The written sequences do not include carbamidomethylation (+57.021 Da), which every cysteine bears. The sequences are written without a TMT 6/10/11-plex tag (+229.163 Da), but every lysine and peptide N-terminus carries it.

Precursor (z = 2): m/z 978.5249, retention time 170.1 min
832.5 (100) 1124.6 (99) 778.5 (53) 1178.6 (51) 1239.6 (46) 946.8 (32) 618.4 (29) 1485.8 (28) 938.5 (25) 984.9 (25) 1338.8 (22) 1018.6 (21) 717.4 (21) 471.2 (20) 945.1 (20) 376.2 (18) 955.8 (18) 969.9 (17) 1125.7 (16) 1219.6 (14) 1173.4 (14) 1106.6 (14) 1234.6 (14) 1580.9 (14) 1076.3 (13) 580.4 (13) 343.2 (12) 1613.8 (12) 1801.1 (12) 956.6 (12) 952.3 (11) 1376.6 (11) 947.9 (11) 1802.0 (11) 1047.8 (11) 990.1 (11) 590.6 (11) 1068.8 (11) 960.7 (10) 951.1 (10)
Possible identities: {"IQFVDWCPTGFK": "high, 99%"}
Molecular formula: C87[13C]8H140N18[15N]2O22S | Error: -1.5 ppm | Bonds covered: 9 of 11 | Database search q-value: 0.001 | Precursor neutral mass: 1955.035 Da | Cleavage: one end was not made by the enzyme | Stretches of unproven order: P8-T9, G10-F11
Assigned peaks: b1 = 343.2, y1 = 376.2, b2 = 471.2, y3 = 580.4, a3 = 590.6, b3 = 618.4, b4 = 717.4, y5 = 778.5, b5 = 832.5, y6 = 938.5, b6 = 1018.6, y7-H2O = 1106.6, y7 = 1124.6, y7 isotope = 1125.7, b7 = 1178.6, y8 = 1239.6, y9 = 1338.8, b9 = 1376.6, y10 = 1485.8, b11 = 1580.9, y11 = 1613.8

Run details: This one is from Homo sapiens. Protease for the digest: trypsin. Fragmentation by CID; spectra measured on Orbitrap Fusion. Fragment tolerance: 0.5 m/z.